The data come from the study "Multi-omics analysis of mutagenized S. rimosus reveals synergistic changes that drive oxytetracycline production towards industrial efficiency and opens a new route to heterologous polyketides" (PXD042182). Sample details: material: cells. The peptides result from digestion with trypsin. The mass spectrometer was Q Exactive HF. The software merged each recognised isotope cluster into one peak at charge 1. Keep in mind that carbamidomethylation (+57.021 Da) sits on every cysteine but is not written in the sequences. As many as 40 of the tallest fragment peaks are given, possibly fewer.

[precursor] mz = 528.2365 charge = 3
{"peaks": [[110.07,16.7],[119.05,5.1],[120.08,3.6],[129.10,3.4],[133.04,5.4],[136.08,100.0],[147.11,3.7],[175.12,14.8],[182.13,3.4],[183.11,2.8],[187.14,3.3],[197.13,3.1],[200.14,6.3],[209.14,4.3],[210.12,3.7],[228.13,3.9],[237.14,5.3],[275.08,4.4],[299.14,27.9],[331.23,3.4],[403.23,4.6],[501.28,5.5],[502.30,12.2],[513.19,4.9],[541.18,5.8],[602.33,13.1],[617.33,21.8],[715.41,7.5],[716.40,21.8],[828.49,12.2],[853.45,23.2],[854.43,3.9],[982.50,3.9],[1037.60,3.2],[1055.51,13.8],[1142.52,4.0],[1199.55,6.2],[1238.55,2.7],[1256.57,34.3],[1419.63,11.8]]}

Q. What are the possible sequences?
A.
#1 YYGGCEHVDVVER (0.99)

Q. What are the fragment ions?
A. y1 175.12; y3 403.23; y4 502.30; y5 617.33; y6 716.40; y7 853.45; y8 982.50; y9 1142.52; y10 1199.55; y11 1256.57; y12 1419.63; y11-H2O 1238.55; a2 299.14; internal HV-CO 209.14; internal HV 237.14; internal GGC 275.08; imm. H 110.07; imm. C(cam) 133.04; imm. Y 136.08

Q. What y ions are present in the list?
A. y1, y3, y4, y5, y6, y7, y8, y9, y10, y11 and y12.